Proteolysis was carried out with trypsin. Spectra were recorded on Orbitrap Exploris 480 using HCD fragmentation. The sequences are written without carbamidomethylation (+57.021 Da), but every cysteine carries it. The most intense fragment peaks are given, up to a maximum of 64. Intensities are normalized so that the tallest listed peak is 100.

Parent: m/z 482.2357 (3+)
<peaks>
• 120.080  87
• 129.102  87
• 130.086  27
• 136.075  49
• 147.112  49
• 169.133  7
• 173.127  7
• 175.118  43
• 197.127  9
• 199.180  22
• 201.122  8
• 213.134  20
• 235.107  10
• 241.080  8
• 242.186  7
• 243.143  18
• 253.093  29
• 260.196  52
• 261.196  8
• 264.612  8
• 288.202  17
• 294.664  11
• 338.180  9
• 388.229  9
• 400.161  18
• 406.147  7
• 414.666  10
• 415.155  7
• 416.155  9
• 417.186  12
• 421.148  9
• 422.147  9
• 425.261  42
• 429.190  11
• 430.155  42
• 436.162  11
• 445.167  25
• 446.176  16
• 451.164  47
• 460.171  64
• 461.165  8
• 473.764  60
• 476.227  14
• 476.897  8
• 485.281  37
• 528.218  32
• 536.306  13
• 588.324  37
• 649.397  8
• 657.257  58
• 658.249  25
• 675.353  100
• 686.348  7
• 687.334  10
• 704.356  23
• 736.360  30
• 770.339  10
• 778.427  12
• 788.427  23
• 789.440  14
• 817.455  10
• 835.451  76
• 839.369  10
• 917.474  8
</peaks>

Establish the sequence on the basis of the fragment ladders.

Precursor (3+) at m/z 482.2357: neutral mass 1443.685 Da.

y ladder from the C-terminus, baseline water + proton = 19.018:
y1 175.118: +156.100 = R
y2 288.202: +113.084 = L/I
y3 425.261: +137.059 = H
y4 588.324: +163.063 = Y
y5 675.353: +87.029 = S
y6 788.427: +113.074 = L/I
y7 917.474: +129.047 = E
Final y -> MH+: 527.22 = a stretch of undetermined residues

Here is the b series, read from the N-terminus and starting from a proton (1.007):
b2 253.093: +252.086 = a gap (could be D + H, in either order)
b3 400.161: +147.068 = F
b4 528.218: +128.057 = Q
b5 657.257: +129.039 = E
b6 770.339: +113.082 = L/I

Partial sequence: {252.086}FQELSYHLR. Each L may be isoleucine.

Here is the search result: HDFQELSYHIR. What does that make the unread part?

HD accounts for the 252.086 gap (calc. 252.086).
The whole peptide comes to 1443.690 Da, against 1443.685 measured.

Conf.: very high
Ion assignments: 675.353 (y5); 120.080 (imm(F)); 657.257 (b5); 136.075 (imm(Y)); 175.118 (y1); 425.261 (y3); 588.324 (y4); 528.218 (b4); 253.093 (b2); 788.427 (y6); 213.134 (y3++); 400.161 (b3); 288.202 (y2); 476.227 (parent-H2O+++); 294.664 (y4++); 429.190 (b7++); 839.369 (b7-H2O); 770.339 (b6); 338.180 (y5++); 917.474 (y7); 201.122 (internal-LS); 264.612 (b4++); 173.127 (internal-LS-CO)